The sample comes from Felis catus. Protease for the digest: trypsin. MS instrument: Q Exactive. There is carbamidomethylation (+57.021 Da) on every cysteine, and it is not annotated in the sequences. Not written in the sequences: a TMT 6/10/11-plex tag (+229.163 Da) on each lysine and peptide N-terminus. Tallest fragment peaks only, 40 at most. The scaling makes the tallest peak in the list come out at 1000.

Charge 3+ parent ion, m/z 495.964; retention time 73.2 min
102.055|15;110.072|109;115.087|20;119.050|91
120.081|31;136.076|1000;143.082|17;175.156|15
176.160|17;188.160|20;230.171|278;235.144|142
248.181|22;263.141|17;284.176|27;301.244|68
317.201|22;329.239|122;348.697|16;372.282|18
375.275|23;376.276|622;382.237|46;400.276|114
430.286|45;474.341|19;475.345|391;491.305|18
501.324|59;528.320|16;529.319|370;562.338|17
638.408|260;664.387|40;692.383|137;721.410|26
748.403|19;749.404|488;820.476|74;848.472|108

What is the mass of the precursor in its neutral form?
1484.870 Da, from (m/z − 1.00728) × 3.

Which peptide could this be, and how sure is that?
#1 VAEYGVYVK | 99%

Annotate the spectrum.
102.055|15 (imm. E);110.072|109 (?);115.087|20 (?);119.050|91 (?)
120.081|31 (?);136.076|1000 (imm. Y);143.082|17 (?);175.156|15 (?)
176.160|17 (?);188.160|20 (?);230.171|278 (intact tag);235.144|142 (int VY-CO)
248.181|22 (?);263.141|17 (int VY);284.176|27 (?);301.244|68 (a1)
317.201|22 (?);329.239|122 (b1);348.697|16 (?);372.282|18 (a2)
375.275|23 (?);376.276|622 (y1);382.237|46 (?);400.276|114 (b2)
430.286|45 (?);474.341|19 (?);475.345|391 (y2);491.305|18 (?)
501.324|59 (a3);528.320|16 (?);529.319|370 (b3);562.338|17 (?)
638.408|260 (y3);664.387|40 (a4);692.383|137 (b4);721.410|26 (a5)
748.403|19 (?);749.404|488 (b5);820.476|74 (a6);848.472|108 (b6)

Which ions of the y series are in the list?
y1, y2 and y3.